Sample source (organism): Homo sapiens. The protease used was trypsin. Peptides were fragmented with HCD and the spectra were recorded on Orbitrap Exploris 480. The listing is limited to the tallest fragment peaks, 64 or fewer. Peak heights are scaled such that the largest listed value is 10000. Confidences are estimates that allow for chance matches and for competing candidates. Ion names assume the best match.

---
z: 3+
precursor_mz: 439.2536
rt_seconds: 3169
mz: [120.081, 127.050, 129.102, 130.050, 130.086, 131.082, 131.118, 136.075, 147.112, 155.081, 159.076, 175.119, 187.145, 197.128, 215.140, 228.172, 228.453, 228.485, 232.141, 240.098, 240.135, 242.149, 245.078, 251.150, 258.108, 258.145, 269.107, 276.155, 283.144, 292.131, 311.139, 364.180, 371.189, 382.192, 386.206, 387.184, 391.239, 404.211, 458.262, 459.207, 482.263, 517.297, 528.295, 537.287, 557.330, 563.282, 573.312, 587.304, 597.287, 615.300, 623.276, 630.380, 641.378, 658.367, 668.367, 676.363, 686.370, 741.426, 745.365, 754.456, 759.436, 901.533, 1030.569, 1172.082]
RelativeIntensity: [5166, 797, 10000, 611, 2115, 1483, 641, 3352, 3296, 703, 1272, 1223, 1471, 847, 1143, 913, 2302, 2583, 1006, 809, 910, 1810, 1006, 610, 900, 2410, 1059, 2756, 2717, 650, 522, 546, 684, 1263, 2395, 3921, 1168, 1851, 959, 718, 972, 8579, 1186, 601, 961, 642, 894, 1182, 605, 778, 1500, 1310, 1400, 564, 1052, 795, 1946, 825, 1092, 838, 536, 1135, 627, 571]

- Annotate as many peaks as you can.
  129.102	y1-H2O
130.086	y1-NH3
147.112	y1
228.172	b2
258.145	y2-H2O
276.155	y2
371.189	internal-LQE
386.206	y3-H2O
387.184	y3-NH3
404.211	y3
458.262	internal-KTLD
459.207	internal-TLDE
517.297	y4
557.330	b5
630.380	y5
686.370	b6

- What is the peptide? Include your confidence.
  VKTLDEILQEK
P(correct): 99%
Not ruled out: none

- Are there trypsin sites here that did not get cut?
  1 found, after K2.